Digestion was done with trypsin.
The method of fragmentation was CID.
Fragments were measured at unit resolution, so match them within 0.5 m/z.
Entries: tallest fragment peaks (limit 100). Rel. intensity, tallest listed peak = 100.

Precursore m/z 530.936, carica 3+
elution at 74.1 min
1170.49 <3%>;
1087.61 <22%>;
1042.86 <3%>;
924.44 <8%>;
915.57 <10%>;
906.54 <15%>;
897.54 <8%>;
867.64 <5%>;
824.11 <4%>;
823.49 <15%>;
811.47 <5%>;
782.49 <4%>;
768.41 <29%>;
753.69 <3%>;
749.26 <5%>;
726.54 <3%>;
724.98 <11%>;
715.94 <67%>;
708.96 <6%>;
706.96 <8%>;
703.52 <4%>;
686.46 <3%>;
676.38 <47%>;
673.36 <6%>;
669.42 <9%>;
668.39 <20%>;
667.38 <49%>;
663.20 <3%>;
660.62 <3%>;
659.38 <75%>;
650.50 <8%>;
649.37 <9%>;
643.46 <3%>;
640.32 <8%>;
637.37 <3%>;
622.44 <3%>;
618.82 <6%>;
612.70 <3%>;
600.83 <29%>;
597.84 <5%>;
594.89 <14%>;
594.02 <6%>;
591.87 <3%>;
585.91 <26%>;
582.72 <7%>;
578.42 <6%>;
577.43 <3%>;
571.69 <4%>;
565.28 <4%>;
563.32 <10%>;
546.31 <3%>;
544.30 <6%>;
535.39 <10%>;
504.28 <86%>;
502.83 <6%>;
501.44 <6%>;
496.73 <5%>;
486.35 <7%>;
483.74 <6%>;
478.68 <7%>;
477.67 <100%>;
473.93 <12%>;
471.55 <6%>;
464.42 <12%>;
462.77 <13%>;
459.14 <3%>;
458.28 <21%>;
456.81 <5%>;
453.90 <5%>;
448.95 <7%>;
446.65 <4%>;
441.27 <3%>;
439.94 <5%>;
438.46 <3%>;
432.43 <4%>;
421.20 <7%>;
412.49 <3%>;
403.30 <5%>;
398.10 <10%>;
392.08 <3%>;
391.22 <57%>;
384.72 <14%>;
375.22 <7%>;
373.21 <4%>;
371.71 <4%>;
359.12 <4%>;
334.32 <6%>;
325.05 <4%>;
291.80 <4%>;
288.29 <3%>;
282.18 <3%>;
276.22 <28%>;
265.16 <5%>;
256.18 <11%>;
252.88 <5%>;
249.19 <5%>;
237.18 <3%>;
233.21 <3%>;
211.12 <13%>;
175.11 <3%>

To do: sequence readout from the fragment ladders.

The precursor appears at m/z 530.936 with charge 3+; its neutral mass is 1589.786 Da.

Take water plus a proton (19.018) as the start and read the y series from the C-terminus:
y1 175.11: +156.09 = R
y2 276.22: +101.11 = T
y3 391.22: +115.00 = D
y4 504.28: +113.06 = L/I
y5 667.38: +163.10 = Y
y6 768.41: +101.03 = T
y7 915.57: +147.16 = F
Final y -> MH+: 675.22 = a gap of unknown composition

b ladder as read from the N-terminus, with a proton (1.007) as the base:
b? 256.18: +255.17 = a gap consistent with R + V
b? 403.30: +147.12 = F
b? 563.32: +160.02 = C(+57.02)
b? 676.38: +113.06 = L/I
b? 823.49: +147.11 = F
b? 924.44: +100.95 = T
b? 1087.61: +163.17 = Y

Result: [gap 255.17]FC(+57.02)LFTYLDTR, incomplete where a mass is shown. L is written for L/I.

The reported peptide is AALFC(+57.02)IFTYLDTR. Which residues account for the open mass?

255.17 = AAL (calculated 255.158)
Calculated mass 1589.791 Da; observed 1589.786 Da.

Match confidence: 0.99
Fragment matches:
- 175.11: y1
- 276.22: y2
- 391.22: y3
- 504.28: y4
- 667.38: y5
- 768.41: y6
- 384.72: y6 2+
- 915.57: y7
- 458.28: y7 2+
- 594.89: y9 2+
- 724.98: y11 2+
- 256.18: b3
- 403.30: b4
- 563.32: b5
- 676.38: b6
- 823.49: b7
- 924.44: b8
- 462.77: b8 2+
- 1087.61: b9
- 544.30: b9 2+
- 600.83: b10 2+
- 373.21: y3-H2O
- 585.91: y9-H2O 2+
- 659.38: y10-H2O 2+
- 715.94: y11-H2O 2+
- 906.54: b8-H2O
- 535.39: b9-H2O 2+ or a5
- 649.37: y5-H2O or b11-H2O 2+
- 392.08: y3 iso1